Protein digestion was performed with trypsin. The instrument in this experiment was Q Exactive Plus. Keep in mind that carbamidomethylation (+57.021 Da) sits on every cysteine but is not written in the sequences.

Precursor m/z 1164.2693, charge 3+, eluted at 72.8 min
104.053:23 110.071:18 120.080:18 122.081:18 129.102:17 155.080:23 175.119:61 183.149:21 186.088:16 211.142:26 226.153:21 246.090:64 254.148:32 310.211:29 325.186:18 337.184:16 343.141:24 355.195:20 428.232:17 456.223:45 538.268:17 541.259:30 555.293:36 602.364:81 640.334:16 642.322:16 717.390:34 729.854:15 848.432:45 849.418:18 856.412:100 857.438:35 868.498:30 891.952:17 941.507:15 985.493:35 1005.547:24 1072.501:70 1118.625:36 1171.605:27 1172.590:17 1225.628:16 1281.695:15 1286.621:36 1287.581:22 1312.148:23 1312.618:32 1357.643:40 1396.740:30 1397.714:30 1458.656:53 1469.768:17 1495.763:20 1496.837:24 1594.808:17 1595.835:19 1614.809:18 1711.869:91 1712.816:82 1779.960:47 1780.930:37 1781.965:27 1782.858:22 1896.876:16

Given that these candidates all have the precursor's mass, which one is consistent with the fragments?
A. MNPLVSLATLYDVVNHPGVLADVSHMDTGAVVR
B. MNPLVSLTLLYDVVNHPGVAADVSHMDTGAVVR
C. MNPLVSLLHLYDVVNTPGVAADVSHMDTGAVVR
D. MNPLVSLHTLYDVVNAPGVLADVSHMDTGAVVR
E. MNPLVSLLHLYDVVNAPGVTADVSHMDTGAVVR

Best fit: E
The matched b and y ions number 15 for A, 15 for B, 23 for C, 15 for D and 28 for E.

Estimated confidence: very strong
Annotation: y1+ (175.119); y6+ (602.364); y7+ (717.390); y8+ (848.432); y9+ (985.493); y10+ (1072.501); y11+ (1171.605); y12+ (1286.621); y13+ (1357.643); y14++ (729.854); y16+ (1614.809); y17+ (1711.869); y17++ (856.412); y18+ (1782.858); y18++ (891.952); y25++ (1312.148); b2+ (246.090); b3+ (343.141); b4+ (456.223); b5+ (555.293); b6+ (642.322); b8+ (868.498); b9+ (1005.547); b10+ (1118.625); b11+ (1281.695); b12+ (1396.740); b16+ (1779.960); b28++ (1495.763); b5-NH3+ (538.268); a4+ (428.232); int(PG) (155.080); int(PL-CO) (183.149); int(NA) (186.088); int(PL) (211.142); int(PGV) (254.148); int(PLV) (310.211); int(NPL) (325.186); int(PGVT) (355.195); int(PGVTAD) (541.259); imm(M) (104.053); imm(H) (110.071)